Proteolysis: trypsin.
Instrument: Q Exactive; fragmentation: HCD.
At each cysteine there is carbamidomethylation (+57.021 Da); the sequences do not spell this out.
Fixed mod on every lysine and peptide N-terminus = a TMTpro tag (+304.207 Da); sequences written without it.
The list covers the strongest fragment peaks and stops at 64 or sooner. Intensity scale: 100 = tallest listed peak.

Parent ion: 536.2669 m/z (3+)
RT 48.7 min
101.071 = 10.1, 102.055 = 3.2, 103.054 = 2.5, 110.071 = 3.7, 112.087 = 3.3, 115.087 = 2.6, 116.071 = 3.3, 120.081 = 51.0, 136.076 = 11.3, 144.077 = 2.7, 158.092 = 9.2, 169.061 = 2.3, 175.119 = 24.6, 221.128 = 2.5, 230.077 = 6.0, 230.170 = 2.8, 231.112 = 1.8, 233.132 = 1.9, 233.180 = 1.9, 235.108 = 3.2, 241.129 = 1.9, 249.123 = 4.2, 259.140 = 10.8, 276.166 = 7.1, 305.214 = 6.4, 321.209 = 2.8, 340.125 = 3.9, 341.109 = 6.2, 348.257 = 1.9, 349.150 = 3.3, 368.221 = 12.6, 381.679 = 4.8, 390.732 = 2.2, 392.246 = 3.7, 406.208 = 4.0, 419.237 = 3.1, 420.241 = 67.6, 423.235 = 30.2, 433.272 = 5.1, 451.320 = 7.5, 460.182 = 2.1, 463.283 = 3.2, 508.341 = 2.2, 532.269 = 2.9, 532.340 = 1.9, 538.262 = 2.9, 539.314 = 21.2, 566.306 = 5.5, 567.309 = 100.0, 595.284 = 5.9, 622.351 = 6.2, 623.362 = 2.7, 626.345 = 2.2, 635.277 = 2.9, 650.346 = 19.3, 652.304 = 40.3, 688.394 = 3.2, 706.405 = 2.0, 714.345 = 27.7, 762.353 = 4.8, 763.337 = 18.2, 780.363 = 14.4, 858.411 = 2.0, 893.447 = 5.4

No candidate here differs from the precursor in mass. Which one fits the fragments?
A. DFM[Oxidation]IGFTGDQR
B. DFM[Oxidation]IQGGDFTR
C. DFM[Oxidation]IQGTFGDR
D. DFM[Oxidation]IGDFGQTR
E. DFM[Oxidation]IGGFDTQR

B, i.e. DFM[Oxidation]IQGGDFTR.

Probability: 99%
What each peak is:
mz,ion
175.119,y1
276.166,y2
423.235,y3
538.262,y4
595.284,y5
652.304,y6
780.363,y7
893.447,y8
420.241,b1
567.309,b2
714.345,b3
158.092,y1-NH3
259.140,y2-NH3
406.208,y3-NH3
635.277,y6-NH3
762.353,y7-H2O
763.337,y7-NH3
381.679,y7-H2O++
650.346,b3-CH4SO
392.246,a1
539.314,a2
221.128,internal FT-CO
230.077,internal GGD
231.112,internal FT-H2O
249.123,internal FT
101.071,immonium Q
112.087,immonium R-NH3
120.081,immonium F
305.214,cleaved tag